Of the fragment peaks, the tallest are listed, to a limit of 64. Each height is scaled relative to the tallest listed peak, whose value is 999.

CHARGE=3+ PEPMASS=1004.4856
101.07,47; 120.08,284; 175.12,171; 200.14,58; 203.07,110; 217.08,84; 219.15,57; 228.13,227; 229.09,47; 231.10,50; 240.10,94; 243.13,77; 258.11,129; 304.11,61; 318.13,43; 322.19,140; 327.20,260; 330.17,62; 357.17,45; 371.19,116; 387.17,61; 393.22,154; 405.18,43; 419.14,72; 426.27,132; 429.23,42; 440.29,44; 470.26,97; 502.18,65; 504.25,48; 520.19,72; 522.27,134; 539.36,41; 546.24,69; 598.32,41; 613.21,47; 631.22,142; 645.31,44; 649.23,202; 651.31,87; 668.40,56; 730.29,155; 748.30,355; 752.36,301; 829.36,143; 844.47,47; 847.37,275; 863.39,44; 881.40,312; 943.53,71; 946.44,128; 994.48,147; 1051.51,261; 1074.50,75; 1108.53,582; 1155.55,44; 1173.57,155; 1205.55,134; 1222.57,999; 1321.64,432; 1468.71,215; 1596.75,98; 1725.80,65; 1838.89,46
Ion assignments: 175.12 = y1 +R, 322.19 = y2 +F, 393.22 = y3 +A, 522.27 = y4 +E, 651.31 = y5 +E, 752.36 = y6 +T, 881.40 = y7 +E, 994.48 = y8 +L, 1051.51 = y9 +G, 1108.53 = y10 +G, 1222.57 = y11 +N, 1321.64 = y12 +V, 1468.71 = y13 +F, 1596.75 = y14 +Q, 1725.80 = y15 +E, 1838.89 = y16 +I, 203.07 = b2 +SD, 304.11 = b3 +T, 419.14 = b4 +D, 520.19 = b5 +T, 649.23 = b6 +E, 748.30 = b7 +V, 847.37 = b8 +V, 946.44 = b9 +V, 1074.50 = b10 +Q, 1173.57 = b11 +V, 1205.55 = y11-NH3, 502.18 = b5-H2O, 631.22 = b6-H2O, 730.29 = b7-H2O, 829.36 = b8-H2O, 1155.55 = b11-H2O, 200.14 = internal-VQ-CO, 217.08 = internal-DT, 228.13 = internal-VQ, 229.09 = internal-NGG, 231.10 = internal-TE, 240.10 = internal-EQ-H2O, 243.13 = internal-IE, 258.11 = internal-EQ, 318.13 = internal-TDT, 327.20 = internal-VVQ, 330.17 = internal-TEV, 371.19 = internal-IEQ, 387.17 = internal-EQF-H2O, 405.18 = internal-EQF, 426.27 = internal-VVVQ, 429.23 = internal-TEVV, 440.29 = internal-VQVI, 470.26 = internal-QVIE, 504.25 = internal-EQFV, 101.07 = immonium Q, 120.08 = immonium F
Potential peptides:
  SDTDTEVVVQVIEQFVNGGLETEEAFR	0.99
PTMs: none
Calculated monoisotopic mass: 3010.4407 Da
Precursor mass error: -1.9 ppm
Bonds covered: 25 of 26
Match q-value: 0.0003
Protein's organism: Bacillus subtilis
Observed mass: 3010.435 Da

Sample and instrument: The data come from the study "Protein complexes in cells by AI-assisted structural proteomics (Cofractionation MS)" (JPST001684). Sample: Bacillus subtilis subsp. subtilis str. 168. Conditions of this sample: strain: 168. Proteins were digested with trypsin. MS/MS acquired on Q Exactive.